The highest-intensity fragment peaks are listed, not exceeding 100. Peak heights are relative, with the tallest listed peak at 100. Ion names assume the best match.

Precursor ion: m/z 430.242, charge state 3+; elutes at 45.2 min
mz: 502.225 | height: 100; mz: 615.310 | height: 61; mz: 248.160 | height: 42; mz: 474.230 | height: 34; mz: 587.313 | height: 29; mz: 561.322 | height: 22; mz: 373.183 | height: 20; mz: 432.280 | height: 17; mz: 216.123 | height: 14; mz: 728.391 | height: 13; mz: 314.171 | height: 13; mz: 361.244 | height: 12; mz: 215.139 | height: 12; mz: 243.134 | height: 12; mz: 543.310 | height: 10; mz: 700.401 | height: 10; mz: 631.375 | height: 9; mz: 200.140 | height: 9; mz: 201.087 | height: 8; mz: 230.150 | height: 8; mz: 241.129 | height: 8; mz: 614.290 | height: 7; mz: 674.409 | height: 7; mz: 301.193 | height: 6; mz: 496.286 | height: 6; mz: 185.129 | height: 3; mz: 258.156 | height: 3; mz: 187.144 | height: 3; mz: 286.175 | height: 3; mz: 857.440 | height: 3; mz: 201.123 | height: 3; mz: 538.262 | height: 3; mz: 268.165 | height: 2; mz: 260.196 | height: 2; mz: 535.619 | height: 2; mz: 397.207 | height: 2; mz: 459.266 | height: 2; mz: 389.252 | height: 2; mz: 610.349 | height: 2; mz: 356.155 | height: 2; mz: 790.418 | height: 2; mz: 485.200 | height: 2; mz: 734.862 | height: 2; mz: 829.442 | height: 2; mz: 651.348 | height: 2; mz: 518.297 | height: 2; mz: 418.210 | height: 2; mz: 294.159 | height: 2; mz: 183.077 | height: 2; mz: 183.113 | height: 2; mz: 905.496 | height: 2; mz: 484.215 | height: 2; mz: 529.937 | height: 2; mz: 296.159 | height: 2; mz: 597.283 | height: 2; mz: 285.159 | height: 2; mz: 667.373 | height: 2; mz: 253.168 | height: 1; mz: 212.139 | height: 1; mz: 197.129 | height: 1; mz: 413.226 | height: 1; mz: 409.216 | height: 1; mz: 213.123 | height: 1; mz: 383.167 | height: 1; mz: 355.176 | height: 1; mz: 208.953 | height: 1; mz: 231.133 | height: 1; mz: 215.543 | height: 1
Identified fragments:
ion	m/z
y2	248.160
y3	361.244
y4	432.280
y5	561.322
y6	674.409
b2	258.156
b3	373.183
b4	502.225
b5	615.310
b6	728.391
b7	857.440
y2-18	230.150
y2-17	231.133
y5-18	543.310
b2-17	241.129
b3-18	355.176
b3-17	356.155
b4-18	484.215
b4-17	485.200
a4	474.230
a5	587.313
a6	700.401
a7	829.442
int. EA-18	183.077
int. AI	185.129
int. IT-28	187.144
int. IT-18	197.129
int. EA	201.087
int. IT	215.139
int. EL	243.134
int. AIT-18	268.165
int. AIT	286.175
int. LEA-18	296.159
int. LEA	314.171
Best match: TRDELLEAITK (0.99)
Mods: none | Elemental formula: C55H97N15O20 | Share of listed intensity explained: 82% | Bonds covered: 8 of 10 | Protein's organism: Leishmania mexicana | Residues whose order the peaks leave open: T1-R2, T10-K11

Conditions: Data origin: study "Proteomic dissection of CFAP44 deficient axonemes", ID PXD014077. Sample: Leishmania mexicana MHOM/GT/2001/U1103. Promastigotes extracted with 1% octylglucoside, then 1M NaCl; flagellar skeletons purified by sucrose gradient centrifugation; FASP tryptic digestion; LC-MS/MS on Q Exactive; label-free quantitation (SINQ). Experimental condition: strain: MHOM/GT/2001/U1103 Cas9 T7; material: flagellar skeletons (axonemes) of promastigotes; genotype: parental (Cas9 T7); extract: detergent- and salt-insoluble flagellar skeleton fraction. The peptides come from proteins digested with trypsin. Setup: Q Exactive, HCD.